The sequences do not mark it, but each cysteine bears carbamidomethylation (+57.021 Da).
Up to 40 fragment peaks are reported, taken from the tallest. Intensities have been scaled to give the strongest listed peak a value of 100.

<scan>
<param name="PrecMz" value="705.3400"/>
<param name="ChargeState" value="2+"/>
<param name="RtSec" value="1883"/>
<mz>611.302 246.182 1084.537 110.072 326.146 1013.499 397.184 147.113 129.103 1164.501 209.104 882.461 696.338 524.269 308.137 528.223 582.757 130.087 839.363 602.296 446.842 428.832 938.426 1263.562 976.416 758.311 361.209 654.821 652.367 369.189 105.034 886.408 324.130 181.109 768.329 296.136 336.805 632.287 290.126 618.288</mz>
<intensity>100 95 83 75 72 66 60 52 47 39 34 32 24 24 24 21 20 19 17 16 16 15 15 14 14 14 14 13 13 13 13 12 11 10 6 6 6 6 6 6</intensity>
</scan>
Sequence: TSHAMTEKYDVK
Match probability: 99%
Alternatives: nothing close
Mods: none | Calculated mass: 1408.6657 Da | Mass error: -0.2 ppm | Cleavages seen: 10 of 11 | Order taken from the database: T6-E7
Peak assignments: 110.07 (Imm-H), 129.10 (y1-H2O), 130.09 (y1-NH3), 147.11 (y1), 181.11 (HA-CO internal), 209.10 (HA internal), 246.18 (y2), 296.14 (SHA internal), 308.14 (b3-H2O), 326.15 (b3), 361.21 (y3), 369.19 (a4), 397.18 (b4), 524.27 (y4), 528.22 (b5), 582.76 (b10^2), 602.30 (y10-H2O^2), 611.30 (y10^2), 632.29 (b11^2), 652.37 (y5), 654.82 (y11^2), 696.34 (prec-H2O^2), 758.31 (b7), 882.46 (y7), 886.41 (b8), 1013.50 (y8), 1084.54 (y9), 1164.50 (b10), 1263.56 (b11)

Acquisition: Organisms in this study: Leishmania tarentolae and Trypanosoma cruzi strain CL Brener. Enzyme used for proteolysis: trypsin. Instrument used: Q Exactive.